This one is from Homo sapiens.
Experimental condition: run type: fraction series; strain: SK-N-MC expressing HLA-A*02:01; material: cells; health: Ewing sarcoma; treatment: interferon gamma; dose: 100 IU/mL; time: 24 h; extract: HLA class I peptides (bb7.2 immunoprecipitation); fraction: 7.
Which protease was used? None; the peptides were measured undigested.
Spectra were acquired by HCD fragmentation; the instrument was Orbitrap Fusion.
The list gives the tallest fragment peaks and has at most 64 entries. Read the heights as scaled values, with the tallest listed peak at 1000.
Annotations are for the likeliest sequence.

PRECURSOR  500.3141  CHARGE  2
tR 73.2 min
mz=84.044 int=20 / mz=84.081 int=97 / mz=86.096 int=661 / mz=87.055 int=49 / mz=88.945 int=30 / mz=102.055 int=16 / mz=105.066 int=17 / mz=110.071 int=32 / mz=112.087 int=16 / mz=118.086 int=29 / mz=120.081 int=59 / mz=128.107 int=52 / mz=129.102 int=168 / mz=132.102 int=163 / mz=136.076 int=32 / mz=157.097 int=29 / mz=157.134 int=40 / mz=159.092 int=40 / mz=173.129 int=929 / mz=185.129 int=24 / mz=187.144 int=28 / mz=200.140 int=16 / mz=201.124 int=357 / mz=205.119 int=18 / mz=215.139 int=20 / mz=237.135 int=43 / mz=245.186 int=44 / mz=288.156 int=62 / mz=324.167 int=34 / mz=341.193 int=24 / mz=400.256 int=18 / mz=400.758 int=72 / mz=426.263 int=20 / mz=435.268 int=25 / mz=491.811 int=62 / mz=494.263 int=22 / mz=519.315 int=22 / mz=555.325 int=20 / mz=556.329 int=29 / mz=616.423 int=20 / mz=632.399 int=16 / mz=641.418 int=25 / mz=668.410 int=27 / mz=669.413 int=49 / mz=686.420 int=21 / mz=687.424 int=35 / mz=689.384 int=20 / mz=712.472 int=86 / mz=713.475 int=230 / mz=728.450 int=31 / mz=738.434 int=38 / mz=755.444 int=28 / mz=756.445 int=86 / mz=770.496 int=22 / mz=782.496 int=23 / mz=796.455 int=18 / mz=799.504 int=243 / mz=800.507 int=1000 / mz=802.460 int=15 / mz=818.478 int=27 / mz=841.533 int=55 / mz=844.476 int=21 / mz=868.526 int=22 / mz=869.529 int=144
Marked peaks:
132.102,y1 +L
245.186,y2 +L
712.472,y6
799.504,y7 +S
400.256,y7++
201.124,b2 +SI
288.156,b3 +S
755.444,b7
868.526,b8 +L
173.129,a2
187.144,int(LT-CO)
215.139,int(LT)
341.193,int(SPR)
86.096,Imm-L/I
112.087,Imm-R-NH3
Leading candidate: SISPRLTLL
Match probability: 75%
Other candidates: none in contention
Neutral mass: 998.614 Da